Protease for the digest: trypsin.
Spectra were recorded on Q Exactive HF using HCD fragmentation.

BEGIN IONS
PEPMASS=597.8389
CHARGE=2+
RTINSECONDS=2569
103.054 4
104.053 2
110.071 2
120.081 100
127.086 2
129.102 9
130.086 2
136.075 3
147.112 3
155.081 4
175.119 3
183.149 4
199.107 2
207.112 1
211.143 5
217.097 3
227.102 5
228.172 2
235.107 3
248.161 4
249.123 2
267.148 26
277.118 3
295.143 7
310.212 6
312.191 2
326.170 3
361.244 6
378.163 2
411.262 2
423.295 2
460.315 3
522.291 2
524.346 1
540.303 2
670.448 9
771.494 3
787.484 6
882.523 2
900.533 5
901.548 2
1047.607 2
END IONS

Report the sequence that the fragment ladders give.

The precursor ion (m/z 597.8389, charge 2+) has a neutral mass of 1193.663 Da.

y-ion ladder, read starting at the C-terminus, from H2O plus a proton (19.018):
y1 147.112: +128.094 = K
y2 248.161: +101.049 = T
y3 361.244: +113.083 = L/I
y4 460.315: +99.071 = V
y6 670.448: +210.133 = perhaps L/I + P (order unknown)
y7 771.494: +101.046 = T
y8 900.533: +129.039 = E
y9 1047.607: +147.074 = F
Spacing between the final y ion and MH+: 147.06 = F

The steps fix FFET[210.133]VLTK, where a mass stands for residues that they leave open. L = Leu or Ile.

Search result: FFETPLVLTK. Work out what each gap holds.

210.133 Da is PL, whose residues add up to 210.137.
Calculated mass 1193.670 Da; observed 1193.663 Da.

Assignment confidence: 0.99
Interpreted peaks: 147.112 [y1+]; 248.161 [y2+]; 361.244 [y3+]; 460.315 [y4+]; 670.448 [y6+]; 771.494 [y7+]; 900.533 [y8+]; 1047.607 [y9+]; 295.143 [b2+]; 129.102 [y1-H2O+]; 130.086 [y1-NH3+]; 882.523 [y8-H2O+]; 267.148 [a2+]; 183.149 [PL-CO internal]; 199.107 [TP internal]; 211.143 [PL internal]; 249.123 [FE-CO internal]; 277.118 [FE internal]; 310.212 [PLV internal]; 312.191 [TPL internal]; 378.163 [FET internal]; 411.262 [TPLV internal]; 423.295 [PLVL internal]; 524.346 [PLVLT internal]; 120.081 [Imm-F]